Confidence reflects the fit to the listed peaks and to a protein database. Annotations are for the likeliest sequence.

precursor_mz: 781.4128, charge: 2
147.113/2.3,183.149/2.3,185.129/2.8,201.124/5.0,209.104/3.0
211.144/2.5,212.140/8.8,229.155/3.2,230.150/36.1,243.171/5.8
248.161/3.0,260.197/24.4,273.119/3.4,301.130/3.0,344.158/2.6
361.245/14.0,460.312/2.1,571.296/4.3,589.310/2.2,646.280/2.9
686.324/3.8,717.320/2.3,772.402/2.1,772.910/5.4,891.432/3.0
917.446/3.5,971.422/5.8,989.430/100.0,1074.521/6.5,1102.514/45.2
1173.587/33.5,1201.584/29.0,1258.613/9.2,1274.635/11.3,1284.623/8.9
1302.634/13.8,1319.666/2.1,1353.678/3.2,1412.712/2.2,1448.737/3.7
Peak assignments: 260.197 (y(2)), 361.245 (y(3)), 460.312 (y(4)), 273.119 (b(3)), 344.158 (b(4)), 571.296 (b(6)), 686.324 (b(7)), 989.430 (b(10)), 1102.514 (b(11)), 1201.584 (b(12)), 1302.634 (b(13)), 243.171 (y(2)-17), 971.422 (b(10)-18), 1284.623 (b(13)-18), 1412.712 (b(14)-18), 1074.521 (a(11)), 1173.587 (a(12)), 1274.635 (a(13)), 772.402 (precursor-18^2), 201.124 (internal VT), 212.140 (internal TK-18), 230.150 (internal TK)
Candidates:
- ASNAARDSTDLVTKL (confidence 99%)
Monoisotopic mass: 1560.8107 Da
Mass error: +0.2 ppm
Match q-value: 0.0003
From protein: T-complex protein 1 subunit alpha (cct-1, P41988)
Position in protein: 456-470
Organism: Caenorhabditis elegans
Precursor neutral mass: 1560.811 Da
Residues the ladder does not order: A1-N3, A5-R6, S8-D10, K14-L15

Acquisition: The sample was prepared from Caenorhabditis elegans. Sample conditions: strain: syp-4::ha(ie29); gfp::cosa-1(meIs8); genotype: HA-tagged SYP-4, GFP-tagged COSA-1; material: meiotic nuclei from germline; time: young adult (48 hours after L1); medium: peptone-enriched nematode growth medium with E. coli OP50; treatment: bait: anti-HA antibody (SYP-4::HA); extract: anti-HA immunoprecipitation, in-gel digestion. Proteins were digested with chymotrypsin.